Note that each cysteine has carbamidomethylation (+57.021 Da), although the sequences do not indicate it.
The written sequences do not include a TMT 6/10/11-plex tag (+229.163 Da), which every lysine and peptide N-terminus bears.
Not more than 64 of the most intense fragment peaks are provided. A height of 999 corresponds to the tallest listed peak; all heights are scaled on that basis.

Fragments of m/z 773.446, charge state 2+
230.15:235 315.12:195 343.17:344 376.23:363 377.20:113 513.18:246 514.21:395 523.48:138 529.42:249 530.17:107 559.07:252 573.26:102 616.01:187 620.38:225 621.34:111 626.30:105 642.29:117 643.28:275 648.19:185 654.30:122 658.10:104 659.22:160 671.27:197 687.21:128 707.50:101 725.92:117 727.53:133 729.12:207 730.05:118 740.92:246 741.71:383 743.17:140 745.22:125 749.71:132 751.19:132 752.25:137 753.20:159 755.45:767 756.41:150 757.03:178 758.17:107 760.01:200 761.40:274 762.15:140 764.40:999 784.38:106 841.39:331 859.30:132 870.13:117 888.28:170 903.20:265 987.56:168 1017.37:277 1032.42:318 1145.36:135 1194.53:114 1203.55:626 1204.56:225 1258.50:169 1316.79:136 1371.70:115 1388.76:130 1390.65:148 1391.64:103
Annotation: y(4) (514.21) | y(5) (643.28) | y(7) (859.30) | y(9) (1017.37) | y(10) (1203.55) | b(1) (343.17) | b(4) (687.21) | b(7) (1032.42) | b(8) (1145.36) | b(9) (1258.50) | b(10) (1371.70) | y(5)-NH3 (626.30) | a(1) (315.12) | a(4) (659.22) | p-H2O++ (764.40) | y(10) isotope (1204.56)
Best hit: IWSASEELLLR
Confidence: 99%
Modifications: only the fixed ones; Explained intensity: 34%; Backbone bonds with an ion: 8 of 10; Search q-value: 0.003; Neutral mass: 1544.877 Da; Cleavage: one end was not made by the enzyme

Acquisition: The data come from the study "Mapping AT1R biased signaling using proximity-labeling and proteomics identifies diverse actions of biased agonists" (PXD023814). The origin of the sample is Homo sapiens. Protease for the digest: trypsin. Fragmentation by CID. Low-resolution MS/MS; allow 0.5 m/z on fragment masses.